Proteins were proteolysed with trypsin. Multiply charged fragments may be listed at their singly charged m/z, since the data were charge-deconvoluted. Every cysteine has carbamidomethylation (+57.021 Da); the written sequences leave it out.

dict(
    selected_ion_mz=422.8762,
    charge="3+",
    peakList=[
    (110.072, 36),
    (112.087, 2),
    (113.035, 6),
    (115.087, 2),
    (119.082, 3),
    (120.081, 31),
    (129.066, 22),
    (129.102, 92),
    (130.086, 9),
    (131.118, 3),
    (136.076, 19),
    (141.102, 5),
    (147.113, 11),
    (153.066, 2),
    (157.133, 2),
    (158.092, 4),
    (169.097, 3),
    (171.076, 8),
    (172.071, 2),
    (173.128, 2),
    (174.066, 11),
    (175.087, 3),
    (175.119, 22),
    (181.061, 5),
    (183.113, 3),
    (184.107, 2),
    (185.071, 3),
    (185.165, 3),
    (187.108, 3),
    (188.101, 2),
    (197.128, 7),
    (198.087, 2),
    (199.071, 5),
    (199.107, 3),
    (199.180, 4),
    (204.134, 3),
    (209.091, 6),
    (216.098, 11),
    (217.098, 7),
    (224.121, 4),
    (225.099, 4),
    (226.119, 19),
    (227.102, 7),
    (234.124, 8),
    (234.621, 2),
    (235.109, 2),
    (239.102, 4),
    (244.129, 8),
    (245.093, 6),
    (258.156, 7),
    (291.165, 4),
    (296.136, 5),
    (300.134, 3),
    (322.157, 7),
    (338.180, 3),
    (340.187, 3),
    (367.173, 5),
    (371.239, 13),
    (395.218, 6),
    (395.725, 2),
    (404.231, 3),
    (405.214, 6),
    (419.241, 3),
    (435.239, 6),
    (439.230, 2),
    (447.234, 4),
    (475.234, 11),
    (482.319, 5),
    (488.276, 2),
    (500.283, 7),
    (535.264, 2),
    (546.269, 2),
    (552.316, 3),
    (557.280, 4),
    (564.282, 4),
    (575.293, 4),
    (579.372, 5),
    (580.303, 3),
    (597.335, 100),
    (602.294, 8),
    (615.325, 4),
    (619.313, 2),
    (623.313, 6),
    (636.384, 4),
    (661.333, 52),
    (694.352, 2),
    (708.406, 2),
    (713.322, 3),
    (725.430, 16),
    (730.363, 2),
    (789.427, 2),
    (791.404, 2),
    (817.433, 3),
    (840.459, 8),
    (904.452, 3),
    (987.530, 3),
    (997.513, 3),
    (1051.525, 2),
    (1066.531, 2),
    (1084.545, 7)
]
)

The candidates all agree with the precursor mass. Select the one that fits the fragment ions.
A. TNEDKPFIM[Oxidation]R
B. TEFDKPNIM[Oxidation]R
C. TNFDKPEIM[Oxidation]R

C

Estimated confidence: 0.99
Ions assigned: 175.119 [y1 +R], 322.157 [y2 +M[Oxidation]], 435.239 [y3 +I], 564.282 [y4 +E], 661.333 [y5 +P], 789.427 [y6 +K], 395.218 [y6^2], 904.452 [y7 +D], 1051.525 [y8 +F], 216.098 [b2 +TN], 158.092 [y1-NH3], 258.156 [y2-CH4SO], 153.066 [y2-NH3^2], 371.239 [y3-CH4SO], 500.283 [y4-CH4SO], 546.269 [y4-H2O], 597.335 [y5-CH4SO], 725.430 [y6-CH4SO], 840.459 [y7-CH4SO], 987.530 [y8-CH4SO], 198.087 [b2-H2O], 199.071 [b2-NH3], 188.101 [a2], 340.187 [internal PEI], 112.087 [imm. R-NH3], 120.081 [imm. F]